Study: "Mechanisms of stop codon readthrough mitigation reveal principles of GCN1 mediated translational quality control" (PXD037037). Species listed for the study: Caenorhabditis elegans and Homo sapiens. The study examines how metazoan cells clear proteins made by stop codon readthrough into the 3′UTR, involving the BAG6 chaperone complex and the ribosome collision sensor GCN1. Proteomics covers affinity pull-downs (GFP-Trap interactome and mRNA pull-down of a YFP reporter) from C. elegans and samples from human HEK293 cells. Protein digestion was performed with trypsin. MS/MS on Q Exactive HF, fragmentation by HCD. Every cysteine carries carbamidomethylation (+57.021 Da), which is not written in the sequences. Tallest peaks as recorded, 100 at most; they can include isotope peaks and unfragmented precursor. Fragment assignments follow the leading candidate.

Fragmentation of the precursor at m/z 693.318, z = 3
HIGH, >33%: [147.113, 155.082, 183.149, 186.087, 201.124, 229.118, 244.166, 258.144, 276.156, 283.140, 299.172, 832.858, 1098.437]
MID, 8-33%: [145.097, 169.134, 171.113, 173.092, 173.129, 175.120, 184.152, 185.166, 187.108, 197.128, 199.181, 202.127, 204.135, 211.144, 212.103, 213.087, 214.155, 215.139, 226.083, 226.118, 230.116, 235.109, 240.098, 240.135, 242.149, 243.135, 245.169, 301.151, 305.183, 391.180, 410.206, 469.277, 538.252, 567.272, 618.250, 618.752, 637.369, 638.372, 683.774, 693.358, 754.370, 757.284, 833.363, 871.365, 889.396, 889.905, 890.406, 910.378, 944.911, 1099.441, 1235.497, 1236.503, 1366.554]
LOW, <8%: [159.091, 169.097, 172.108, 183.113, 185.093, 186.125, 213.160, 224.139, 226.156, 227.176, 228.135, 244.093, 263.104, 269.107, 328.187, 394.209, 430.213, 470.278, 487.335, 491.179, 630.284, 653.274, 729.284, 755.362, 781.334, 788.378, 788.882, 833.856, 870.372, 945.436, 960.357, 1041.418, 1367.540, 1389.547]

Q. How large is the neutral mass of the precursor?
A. Neutral mass = 3 × (m/z − 1.00728) = 2076.932 Da.

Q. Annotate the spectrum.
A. 145.097 is a2, 147.113 is y1, 155.082 is b2-H2O, 173.092 is b2, 258.144 is y2-H2O, 276.156 is y2, 283.140 is b3-H2O, 299.172 is QIG internal, 301.151 is b3, 391.180 is y3, 430.213 is GQIM internal, 538.252 is y4, 618.250 is y10(2+), 618.752 is y10(2+) M+1, 653.274 is y5, 683.774 is y11(2+), 781.334 is y6, 832.858 is y14(2+), 833.363 is y14(2+) M+1, 889.396 is y15(2+), 889.905 is y15(2+) M+1, 890.406 is y15(2+) M+2, 910.378 is y7, 944.911 is y16-NH3(2+), 1041.418 is y8, 1098.437 is y9, 1099.441 is y9 M+1, 1235.497 is y10, 1236.503 is y10 M+1, 1366.554 is y11

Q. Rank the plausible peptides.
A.
- ATQIGQIMHGMEQDFDEK, 99%

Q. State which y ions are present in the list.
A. y1, y2, y3, y4, y5, y6, y7, y8, y9, y10, y11, y14 and y15.

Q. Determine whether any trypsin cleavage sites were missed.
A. No missed sites.